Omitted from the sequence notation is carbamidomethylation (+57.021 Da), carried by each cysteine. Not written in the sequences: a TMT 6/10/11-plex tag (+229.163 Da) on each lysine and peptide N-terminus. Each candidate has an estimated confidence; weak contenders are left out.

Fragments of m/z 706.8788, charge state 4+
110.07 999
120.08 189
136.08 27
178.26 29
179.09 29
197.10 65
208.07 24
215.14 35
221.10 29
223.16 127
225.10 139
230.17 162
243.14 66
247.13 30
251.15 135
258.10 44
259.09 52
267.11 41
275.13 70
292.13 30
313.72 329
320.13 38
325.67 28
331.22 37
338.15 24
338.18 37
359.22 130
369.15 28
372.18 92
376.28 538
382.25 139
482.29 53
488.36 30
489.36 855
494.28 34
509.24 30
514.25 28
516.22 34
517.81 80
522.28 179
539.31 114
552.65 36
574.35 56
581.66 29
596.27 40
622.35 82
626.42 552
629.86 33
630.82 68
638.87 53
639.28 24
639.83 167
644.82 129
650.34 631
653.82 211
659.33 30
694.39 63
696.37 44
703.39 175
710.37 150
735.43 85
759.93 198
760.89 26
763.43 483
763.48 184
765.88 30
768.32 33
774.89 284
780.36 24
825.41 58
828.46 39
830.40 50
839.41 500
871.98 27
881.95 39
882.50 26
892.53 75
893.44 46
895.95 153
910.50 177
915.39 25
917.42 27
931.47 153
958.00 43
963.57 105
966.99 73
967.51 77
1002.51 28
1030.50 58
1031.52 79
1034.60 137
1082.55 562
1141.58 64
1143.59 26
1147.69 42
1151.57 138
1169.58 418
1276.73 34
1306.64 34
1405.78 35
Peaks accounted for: 376.28 (y1 +K), 489.36 (y2 +L), 626.42 (y3 +H), 313.72 (y3++), 763.48 (y4 +H), 382.25 (y4++), 892.53 (y5 +E), 963.57 (y6 +A), 482.29 (y6++), 1034.60 (y7 +A), 517.81 (y7++), 1147.69 (y8 +I), 574.35 (y8++), 1276.73 (y9 +E), 638.87 (y9++), 1405.78 (y10 +E), 703.39 (y10++), 759.93 (y11++ +L), 828.46 (y12++ +H), 552.65 (y12+++), 871.98 (y13++ +S), 581.66 (y13+++), 958.00 (y15++ +GD), 359.22 (b1 +E), 522.28 (b2 +Y), 650.34 (b3 +Q), 763.43 (b4 +I), 910.50 (b5 +F), 967.51 (b6 +G), 1082.55 (b7 +D), 1169.58 (b8 +S), 1306.64 (b9 +H), 653.82 (b9++), 710.37 (b10++ +L), 774.89 (b11++ +E), 839.41 (b12++ +E), 895.95 (b13++ +I), 931.47 (b14++ +A), 966.99 (b15++ +A), 1031.52 (b16++ +E), 629.86 (y9-H2O++), 694.39 (y10-H2O++), 1151.57 (b8-H2O), 644.82 (b9-H2O++), 765.88 (b11-H2O++), 830.40 (b12-H2O++), 331.22 (a1), 494.28 (a2), 622.35 (a3), 735.43 (a4), 882.50 (a5), 1141.58 (a8), 197.10 (SH-CO internal), 215.14 (LE-CO internal), 223.16 (HL-CO internal), 225.10 (SH internal), 243.14 (LE internal), 247.13 (HH-CO internal), 251.15 (HL internal), 259.09 (EE internal), 267.11 (EH internal), 275.13 (HH internal), 292.13 (YQ internal), 320.13 (FGD internal), 338.15 (AEH internal), 338.18 (SHL internal), 372.18 (LEE internal), 509.24 (HLEE internal), 110.07 (Imm-H), 120.08 (Imm-F), 136.08 (Imm-Y), 230.17 (whole tag)
Assignment: EYQIFGDSHLEEIAAEHHLK
Probability: 0.99
Mods: only the fixed ones; Calculated monoisotopic mass: 2823.4597 Da; Explained intensity: 91%; Bonds covered: 19 of 19; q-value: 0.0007; From protein: Iron-sulfur cluster carrier protein (Dhaf_1985, B8FRB0); Species: Desulfitobacterium hafniense; Residues whose order the peaks leave open: none

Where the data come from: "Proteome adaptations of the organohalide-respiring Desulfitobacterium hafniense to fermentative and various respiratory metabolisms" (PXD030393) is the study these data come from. The sample under study is from Desulfitobacterium hafniense DCB-2. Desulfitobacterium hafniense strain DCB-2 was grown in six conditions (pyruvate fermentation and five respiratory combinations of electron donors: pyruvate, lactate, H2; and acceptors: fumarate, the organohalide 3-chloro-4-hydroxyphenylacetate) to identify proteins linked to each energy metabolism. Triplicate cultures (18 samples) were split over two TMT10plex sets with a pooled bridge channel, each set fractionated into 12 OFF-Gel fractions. The sample: strain: DCB-2; material: cells; extract: OFF-Gel peptide fraction; fraction: 03. Digestion was done with trypsin. Recorded with HCD fragmentation (instrument: Orbitrap Fusion Lumos).